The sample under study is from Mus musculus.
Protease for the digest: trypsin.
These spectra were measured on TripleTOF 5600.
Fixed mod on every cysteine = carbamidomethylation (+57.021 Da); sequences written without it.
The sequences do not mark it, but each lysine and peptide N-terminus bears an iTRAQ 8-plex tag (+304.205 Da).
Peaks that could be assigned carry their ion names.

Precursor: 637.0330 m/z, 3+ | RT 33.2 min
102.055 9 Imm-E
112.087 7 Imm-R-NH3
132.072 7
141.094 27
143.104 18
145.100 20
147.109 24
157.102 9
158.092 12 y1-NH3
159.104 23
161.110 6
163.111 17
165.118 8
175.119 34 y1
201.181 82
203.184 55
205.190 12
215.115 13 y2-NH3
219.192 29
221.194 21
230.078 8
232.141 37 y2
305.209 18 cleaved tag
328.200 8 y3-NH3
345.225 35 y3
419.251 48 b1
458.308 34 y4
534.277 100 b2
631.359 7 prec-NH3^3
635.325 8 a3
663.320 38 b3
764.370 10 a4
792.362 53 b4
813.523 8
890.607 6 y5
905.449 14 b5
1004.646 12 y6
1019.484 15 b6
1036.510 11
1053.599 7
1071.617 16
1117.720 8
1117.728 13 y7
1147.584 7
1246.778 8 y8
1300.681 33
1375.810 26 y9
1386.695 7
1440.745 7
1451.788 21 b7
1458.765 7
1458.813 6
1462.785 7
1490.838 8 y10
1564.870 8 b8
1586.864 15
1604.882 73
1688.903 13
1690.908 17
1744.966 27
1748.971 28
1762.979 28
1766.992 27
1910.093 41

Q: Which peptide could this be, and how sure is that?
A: NDEELNKLLGR, 0.99

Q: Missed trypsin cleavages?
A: 1, after K7.